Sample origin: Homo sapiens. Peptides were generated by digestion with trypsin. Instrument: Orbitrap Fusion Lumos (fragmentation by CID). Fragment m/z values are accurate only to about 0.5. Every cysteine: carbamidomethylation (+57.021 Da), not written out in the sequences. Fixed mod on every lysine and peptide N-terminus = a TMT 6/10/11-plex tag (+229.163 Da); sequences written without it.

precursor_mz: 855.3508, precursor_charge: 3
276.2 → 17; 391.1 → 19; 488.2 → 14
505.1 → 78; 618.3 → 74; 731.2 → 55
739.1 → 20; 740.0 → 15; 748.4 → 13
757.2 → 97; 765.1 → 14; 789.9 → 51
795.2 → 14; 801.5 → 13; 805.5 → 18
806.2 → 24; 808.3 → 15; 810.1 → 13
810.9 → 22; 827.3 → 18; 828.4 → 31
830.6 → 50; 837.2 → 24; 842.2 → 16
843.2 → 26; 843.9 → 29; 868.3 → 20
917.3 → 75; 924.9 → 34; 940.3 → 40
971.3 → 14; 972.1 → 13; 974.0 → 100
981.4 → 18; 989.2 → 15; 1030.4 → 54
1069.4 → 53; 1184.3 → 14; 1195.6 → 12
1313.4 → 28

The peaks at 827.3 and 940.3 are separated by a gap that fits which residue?
The match is leucine or isoleucine (L/I): gap 113.0, residue mass 113.1.

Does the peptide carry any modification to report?
Yes; phosphorylation on S4 and oxidation on M11.

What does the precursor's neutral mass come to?
Taking the proton mass 1.00728 off the m/z and then multiplying by 3 gives 2563.031 Da.

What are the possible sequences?
1. EEGS(ph)DIEDEDM(ox)EELLNDTR, 99%

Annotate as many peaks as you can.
{"276.2": "y2", "391.1": "y3", "488.2": "b2", "505.1": "y4", "618.3": "y5", "731.2": "y6", "739.1": "b11-H3PO4++ or y12-H2O++", "748.4": "y12++", "827.3": "b5", "842.2": "b6-H3PO4", "843.9": "b12-H2O++", "868.3": "b13-H3PO4++", "917.3": "b13++", "924.9": "b14-H3PO4++", "940.3": "b6", "971.3": "b7-H3PO4", "974.0": "b14++", "981.4": "b15-H3PO4++", "1030.4": "b15++", "1069.4": "b7", "1184.3": "b8", "1195.6": "b18++", "1313.4": "b9"}

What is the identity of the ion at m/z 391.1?
The peak at m/z 391.1 belongs to y3, i.e. the last 3 residues (DTR), charge 1+.

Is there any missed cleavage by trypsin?
None.

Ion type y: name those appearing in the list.
y2, y3, y4, y5, y6 and y12.

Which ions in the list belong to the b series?
b2, b5, b6, b7, b8, b9, b13, b14, b15 and b18.